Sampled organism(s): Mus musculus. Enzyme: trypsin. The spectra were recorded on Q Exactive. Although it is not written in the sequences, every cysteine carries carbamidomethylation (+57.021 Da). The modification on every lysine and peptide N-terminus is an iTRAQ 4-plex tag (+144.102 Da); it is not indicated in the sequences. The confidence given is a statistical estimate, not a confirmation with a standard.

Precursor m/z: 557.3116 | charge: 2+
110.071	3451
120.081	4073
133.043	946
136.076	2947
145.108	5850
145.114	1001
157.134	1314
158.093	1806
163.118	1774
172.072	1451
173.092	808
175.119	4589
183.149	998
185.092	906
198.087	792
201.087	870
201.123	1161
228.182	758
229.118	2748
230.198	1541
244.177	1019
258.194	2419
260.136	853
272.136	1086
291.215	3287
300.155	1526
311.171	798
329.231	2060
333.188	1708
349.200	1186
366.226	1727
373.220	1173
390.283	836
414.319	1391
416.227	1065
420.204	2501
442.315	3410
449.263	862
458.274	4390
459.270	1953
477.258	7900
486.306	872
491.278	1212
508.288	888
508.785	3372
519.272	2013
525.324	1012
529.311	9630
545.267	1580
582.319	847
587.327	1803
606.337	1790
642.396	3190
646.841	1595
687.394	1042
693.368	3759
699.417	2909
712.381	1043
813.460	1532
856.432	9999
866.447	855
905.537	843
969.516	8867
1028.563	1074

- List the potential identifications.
  1. IYSFGLGGR (very strong, 99%)

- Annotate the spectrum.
  imm(F) 120.081; imm(Y) 136.076; cleaved tag 145.108; y1-NH3 158.093; y1 175.119; a1 230.198; b1 258.194; y3-NH3 272.136; y8-NH3²⁺ 420.204; y5 459.270; b3 508.288; y6 606.337; y7 693.368; b5 712.381; y8 856.432

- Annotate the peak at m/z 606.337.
  Ion y6 is the peak at m/z 606.337: the last 6 residues (FGLGGR), charge 1+.

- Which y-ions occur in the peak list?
  y1, y5, y6, y7 and y8.

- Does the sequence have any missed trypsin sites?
  There are none.

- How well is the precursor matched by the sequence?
  Error in ppm: -1.2 (calculated m/z 557.3123).